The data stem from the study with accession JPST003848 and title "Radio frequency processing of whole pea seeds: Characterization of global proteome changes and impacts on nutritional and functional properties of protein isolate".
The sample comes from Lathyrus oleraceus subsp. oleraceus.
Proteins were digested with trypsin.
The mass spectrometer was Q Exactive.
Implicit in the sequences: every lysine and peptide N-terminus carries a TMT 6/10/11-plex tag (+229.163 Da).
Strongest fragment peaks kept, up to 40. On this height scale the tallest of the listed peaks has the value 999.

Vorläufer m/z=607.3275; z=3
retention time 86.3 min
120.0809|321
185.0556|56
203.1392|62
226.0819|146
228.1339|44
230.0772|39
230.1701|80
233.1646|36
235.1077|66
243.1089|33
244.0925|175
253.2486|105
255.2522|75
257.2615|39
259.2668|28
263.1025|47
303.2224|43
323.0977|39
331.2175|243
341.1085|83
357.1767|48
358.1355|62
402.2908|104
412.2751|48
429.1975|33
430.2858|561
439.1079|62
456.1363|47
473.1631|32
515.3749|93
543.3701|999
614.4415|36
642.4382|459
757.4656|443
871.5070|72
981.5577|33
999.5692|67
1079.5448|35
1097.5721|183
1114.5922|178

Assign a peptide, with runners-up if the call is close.
TVLVDNQDFLNELA
Match probability: 99%
Not ruled out: -

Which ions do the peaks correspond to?
imm. F 120.08 | y2 203.14 | internal-LN 228.13 | internal-DN 230.08 | tag ion 230.17 | internal-DF-CO 235.11 | internal-NQ 243.11 | internal-QD 244.09 | internal-DF 263.10 | a1 303.22 | b1 331.22 | internal-LNE 357.18 | internal-DNQ 358.14 | a2 402.29 | b2-H2O 412.28 | y4-NH3 429.20 | b2 430.29 | internal-DNQD 473.16 | a3 515.37 | b3 543.37 | a4 614.44 | b4 642.44 | b5 757.47 | b6 871.51 | b7-H2O 981.56 | b7 999.57 | b8-NH3 1097.57 | b8 1114.59

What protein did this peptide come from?
Lactoylglutathione lyase (KIW84_014886, A0A9D5BNS8, Pisum sativum), residues 274 to 287.

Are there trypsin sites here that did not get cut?
There are none.

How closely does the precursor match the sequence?
Since the calculated m/z is 607.3262, the error works out to +2.2 ppm.

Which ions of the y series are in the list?
y2.